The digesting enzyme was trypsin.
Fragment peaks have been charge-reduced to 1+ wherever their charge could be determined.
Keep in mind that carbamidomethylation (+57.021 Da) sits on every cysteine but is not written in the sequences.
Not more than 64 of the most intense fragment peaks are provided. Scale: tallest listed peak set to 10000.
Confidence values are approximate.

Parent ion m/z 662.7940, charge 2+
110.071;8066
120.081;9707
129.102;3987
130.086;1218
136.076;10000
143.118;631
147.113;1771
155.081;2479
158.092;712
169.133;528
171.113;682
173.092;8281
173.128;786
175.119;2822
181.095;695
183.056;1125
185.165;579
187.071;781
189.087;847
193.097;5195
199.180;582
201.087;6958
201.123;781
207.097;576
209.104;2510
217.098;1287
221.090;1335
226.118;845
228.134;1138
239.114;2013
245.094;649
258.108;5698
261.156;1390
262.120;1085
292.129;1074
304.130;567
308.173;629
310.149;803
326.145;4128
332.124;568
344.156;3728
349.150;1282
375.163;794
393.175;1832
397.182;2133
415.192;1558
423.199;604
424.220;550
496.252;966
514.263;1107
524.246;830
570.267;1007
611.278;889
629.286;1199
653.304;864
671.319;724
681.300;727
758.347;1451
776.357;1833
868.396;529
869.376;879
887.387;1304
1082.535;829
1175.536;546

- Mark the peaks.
  110.071 (H immonium), 120.081 (F immonium), 136.076 (Y immonium), 143.118 (internal VA-CO), 171.113 (internal VA), 173.092 (a2), 187.071 (internal EG), 189.087 (y2-H2O), 193.097 (internal GY-CO), 201.087 (b2), 207.097 (y2), 209.104 (internal AH), 221.090 (internal GY), 239.114 (internal HT), 258.108 (b3), 292.129 (internal YQ), 308.173 (internal VAH), 310.149 (internal AHT), 326.145 (y3-H2O), 344.156 (y3), 349.150 (internal GYQ), 397.182 (y4-H2O), 415.192 (y4), 423.199 (internal DVAH), 496.252 (y5-H2O), 514.263 (y5), 611.278 (y6-H2O), 629.286 (y6), 758.347 (y7-H2O), 776.357 (y7), 887.387 (y8-NH3)

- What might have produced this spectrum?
  AEGYQFDVAHTS 0.99